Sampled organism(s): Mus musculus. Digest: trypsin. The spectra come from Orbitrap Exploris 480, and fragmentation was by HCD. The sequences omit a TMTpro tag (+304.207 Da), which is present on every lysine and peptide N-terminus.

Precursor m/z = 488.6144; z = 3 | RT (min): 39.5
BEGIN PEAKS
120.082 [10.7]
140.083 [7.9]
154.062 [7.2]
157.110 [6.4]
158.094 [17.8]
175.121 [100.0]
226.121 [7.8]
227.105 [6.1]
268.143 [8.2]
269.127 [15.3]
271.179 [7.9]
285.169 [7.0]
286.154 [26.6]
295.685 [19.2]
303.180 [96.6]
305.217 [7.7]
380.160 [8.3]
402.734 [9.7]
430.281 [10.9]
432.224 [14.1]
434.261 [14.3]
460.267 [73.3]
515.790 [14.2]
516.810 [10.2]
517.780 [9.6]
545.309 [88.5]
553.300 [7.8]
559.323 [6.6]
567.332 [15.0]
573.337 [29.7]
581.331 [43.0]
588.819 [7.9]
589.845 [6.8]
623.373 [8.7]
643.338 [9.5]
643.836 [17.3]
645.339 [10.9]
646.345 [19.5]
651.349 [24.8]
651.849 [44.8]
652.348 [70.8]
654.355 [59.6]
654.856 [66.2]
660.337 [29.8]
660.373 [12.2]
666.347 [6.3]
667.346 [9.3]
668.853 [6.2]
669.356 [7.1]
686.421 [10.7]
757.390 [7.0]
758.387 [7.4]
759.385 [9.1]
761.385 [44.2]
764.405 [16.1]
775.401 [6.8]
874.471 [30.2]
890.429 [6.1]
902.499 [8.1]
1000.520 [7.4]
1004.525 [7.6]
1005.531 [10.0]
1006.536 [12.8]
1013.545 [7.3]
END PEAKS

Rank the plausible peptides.
ERLTDLEQR
Confidence: 99%

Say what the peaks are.
m/z 157.110: y1-H2O
m/z 158.094: y1-NH3
m/z 175.121: y1
m/z 285.169: y2-H2O
m/z 286.154: y2-NH3
m/z 295.685: b2++
m/z 303.180: y2
m/z 305.217: cleaved tag
m/z 432.224: y3
m/z 434.261: b1
m/z 460.267: b5++
m/z 515.790: y8++
m/z 516.810: b6++
m/z 545.309: y4
m/z 573.337: b2-NH3
m/z 581.331: b7++
m/z 660.337: y5
m/z 686.421: b3-NH3
m/z 761.385: y6
m/z 874.471: y7
m/z 902.499: b5-NH3
m/z 1013.545: y8-NH3
Apparently also in the isolation window: LRDDTEAAIR/3 at m/z 488.61, with y4 430.281, y5 559.323, y6 660.373, y7 775.401, y8 890.429